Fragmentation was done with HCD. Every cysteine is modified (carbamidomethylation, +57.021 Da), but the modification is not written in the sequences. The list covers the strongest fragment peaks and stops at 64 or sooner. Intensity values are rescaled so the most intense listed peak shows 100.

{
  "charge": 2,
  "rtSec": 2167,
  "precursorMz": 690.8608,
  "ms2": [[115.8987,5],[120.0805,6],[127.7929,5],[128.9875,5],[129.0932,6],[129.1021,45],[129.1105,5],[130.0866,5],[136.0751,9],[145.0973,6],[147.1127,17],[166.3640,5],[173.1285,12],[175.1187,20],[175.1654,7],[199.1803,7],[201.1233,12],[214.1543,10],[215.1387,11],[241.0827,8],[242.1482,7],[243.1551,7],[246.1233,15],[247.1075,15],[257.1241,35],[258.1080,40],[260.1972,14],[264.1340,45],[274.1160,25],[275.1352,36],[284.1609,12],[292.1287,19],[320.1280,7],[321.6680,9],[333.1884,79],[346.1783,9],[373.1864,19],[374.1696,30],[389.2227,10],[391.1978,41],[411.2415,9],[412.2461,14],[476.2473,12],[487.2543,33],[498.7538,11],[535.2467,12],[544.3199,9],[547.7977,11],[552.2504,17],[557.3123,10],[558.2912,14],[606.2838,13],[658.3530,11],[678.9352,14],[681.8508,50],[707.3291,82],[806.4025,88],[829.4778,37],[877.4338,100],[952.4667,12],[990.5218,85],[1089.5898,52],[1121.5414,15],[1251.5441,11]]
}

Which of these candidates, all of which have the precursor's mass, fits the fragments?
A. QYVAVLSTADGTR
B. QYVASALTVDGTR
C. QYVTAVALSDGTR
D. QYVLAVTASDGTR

Select D (QYVLAVTASDGTR). b and y ions that find a matching peak: 7 for A, 6 for B, 7 for C and 11 for D.

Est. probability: 0.99
Fragment assignments:
y9	877.4338
y8	806.4025
y10	990.5218
y7	707.3291
y3	333.1884
y11	1089.5898
precursor-H2O++	681.8508
a2	264.1340
b3	391.1978
b4-NH3	487.2543
b3-NH3	374.1696
b2-H2O	274.1160
y1	175.1187
b3-H2O	373.1864
b2	292.1287
b5-NH3	558.2912
y6	606.2838
internal VT	201.1233
y5	535.2467
internal VT-CO	173.1285
b5-H2O	557.3123
immonium Y	136.0751